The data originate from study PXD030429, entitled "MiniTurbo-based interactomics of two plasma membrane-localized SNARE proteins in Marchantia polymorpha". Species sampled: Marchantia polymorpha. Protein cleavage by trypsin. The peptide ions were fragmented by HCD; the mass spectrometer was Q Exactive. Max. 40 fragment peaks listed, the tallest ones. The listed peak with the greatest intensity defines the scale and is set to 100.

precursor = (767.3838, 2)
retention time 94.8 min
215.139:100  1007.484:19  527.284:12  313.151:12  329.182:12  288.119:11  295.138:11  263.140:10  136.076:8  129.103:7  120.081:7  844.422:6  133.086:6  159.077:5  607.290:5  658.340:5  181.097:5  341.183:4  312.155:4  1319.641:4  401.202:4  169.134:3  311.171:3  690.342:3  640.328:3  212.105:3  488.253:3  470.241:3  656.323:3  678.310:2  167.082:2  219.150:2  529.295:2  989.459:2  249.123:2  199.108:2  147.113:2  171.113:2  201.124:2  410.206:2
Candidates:
#1 TGEIKEWYPTNPV | almost certain
Theoretical neutral mass: 1532.7511 Da | Matched intensity: 80% | Backbone bonds with an ion: 9 of 12 | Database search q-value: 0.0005 | Observed mass: 1532.753 Da | Peptide ends: one end was not made by the enzyme
Identified fragments:
y2	215.139
b8	1007.484
y5	527.284
internal PTN	313.151
y3	329.182
b3	288.119
internal PTN-H2O	295.138
Imm-Y	136.076
b7	844.422
b2	159.077
internal KEWY	607.290
b6	658.340
internal PT-H2O	181.097
y3-NH3	312.155
b11	1319.641
b4	401.202
y3-H2O	311.171
y6	690.342
b6-H2O	640.328
internal NP	212.105
b5	529.295
internal PT	199.108
internal PT-CO	171.113
internal PTNP	410.206